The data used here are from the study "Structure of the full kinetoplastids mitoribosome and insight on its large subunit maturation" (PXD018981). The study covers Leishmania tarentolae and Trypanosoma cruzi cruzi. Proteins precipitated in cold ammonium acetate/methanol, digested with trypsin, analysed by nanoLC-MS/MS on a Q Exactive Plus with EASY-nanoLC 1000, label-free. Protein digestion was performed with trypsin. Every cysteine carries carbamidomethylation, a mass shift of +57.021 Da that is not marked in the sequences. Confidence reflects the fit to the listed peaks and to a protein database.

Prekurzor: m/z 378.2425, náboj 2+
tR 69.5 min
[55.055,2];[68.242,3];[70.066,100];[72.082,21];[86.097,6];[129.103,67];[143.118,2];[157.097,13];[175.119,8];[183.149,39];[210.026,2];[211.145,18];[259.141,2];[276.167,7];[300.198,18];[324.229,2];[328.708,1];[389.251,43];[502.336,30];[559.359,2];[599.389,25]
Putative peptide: GVPLLTR
Probability: 99%
Molecular formula: C34H62N10O9 | Precursor error: +0.4 ppm | Explained intensity: 97% | Bonds covered: 5 of 6
Assignments:
m/z 70.066: imm. P
m/z 129.103: a2
m/z 389.251: y3
m/z 183.149: int PL-CO
m/z 502.336: y4
m/z 599.389: y5
m/z 72.082: imm. V
m/z 211.145: int PL
m/z 300.198: y5^2+
m/z 157.097: b2
m/z 175.119: y1
m/z 276.167: y2
m/z 86.097: imm. L/I
m/z 259.141: y2-NH3
m/z 324.229: int PLL